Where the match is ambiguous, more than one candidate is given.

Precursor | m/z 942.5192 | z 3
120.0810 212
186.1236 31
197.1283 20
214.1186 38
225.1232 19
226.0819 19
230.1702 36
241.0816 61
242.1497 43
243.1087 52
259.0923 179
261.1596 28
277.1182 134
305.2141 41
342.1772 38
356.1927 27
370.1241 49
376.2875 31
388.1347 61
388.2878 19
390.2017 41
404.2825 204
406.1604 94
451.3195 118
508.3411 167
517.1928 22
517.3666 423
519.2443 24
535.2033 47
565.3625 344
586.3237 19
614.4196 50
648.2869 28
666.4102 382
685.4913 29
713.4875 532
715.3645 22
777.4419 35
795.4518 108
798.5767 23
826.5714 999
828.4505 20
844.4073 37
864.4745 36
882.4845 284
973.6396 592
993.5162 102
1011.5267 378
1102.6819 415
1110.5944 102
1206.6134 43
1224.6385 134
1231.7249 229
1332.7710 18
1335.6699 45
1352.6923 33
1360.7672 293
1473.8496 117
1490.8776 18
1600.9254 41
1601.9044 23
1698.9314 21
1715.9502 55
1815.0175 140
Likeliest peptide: (tmtpro)-VLPVLFEEELQNVESETGGK(tmtpro) (99%)
Modifications: a TMTpro tag on the N-terminus and a TMTpro tag on K20 | Formula: C114[13C]14H207N25[15N]4O41 | Mass error: +0.1 ppm | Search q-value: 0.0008 | Source protein: Obscurin-like (LOC103049927, A0A9F5IZZ2) | Position in protein: 446-465 | Organism: Python bivittatus | Residues the ladder does not order: none
Assignments: Imm-F 120.0810; internal NV-28 186.1236; internal PV 197.1283; internal NV 214.1186; internal EE-18 241.0816; internal LQ 242.1497; internal QN 243.1087; internal EE 259.0923; internal LF 261.1596; internal FE 277.1182; tag ion 305.2141; internal QNV 342.1772; internal LQN 356.1927; internal EEE-18 370.1241; a1 376.2875; internal EEE 388.1347; internal LFE 390.2017; b1 404.2825; internal FEE 406.1604; y1 451.3195; y2 508.3411; b2 517.3666; internal LFEE 519.2443; internal FEEE 535.2033; y3 565.3625; internal PVLFE 586.3237; b3 614.4196; y4 666.4102; a4 685.4913; b4 713.4875; internal PVLFEE 715.3645; y5-18 777.4419; y5 795.4518; a5 798.5767; b5 826.5714; y6-18 864.4745; y6 882.4845; b6 973.6396; y7-18 993.5162; y7 1011.5267; b7 1102.6819; y8 1110.5944; y9 1224.6385; b8 1231.7249; a9 1332.7710; y10-17 1335.6699; y10 1352.6923; b9 1360.7672; b10 1473.8496; b11 1601.9044; b12-17 1698.9314; b12 1715.9502; b13 1815.0175

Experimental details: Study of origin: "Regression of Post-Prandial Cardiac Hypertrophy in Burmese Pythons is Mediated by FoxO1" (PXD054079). Sample: Python bivittatus. Conditions of this sample: material: heart ventricle tissue; mixed: pooled feeding timepoints (TMT multiplex). For digestion, trypsin was used. The experiment used Q Exactive HF-X as its mass spectrometer. Peaks come from MaxQuant's processed lists, in which most multiply charged fragments are given as 1+.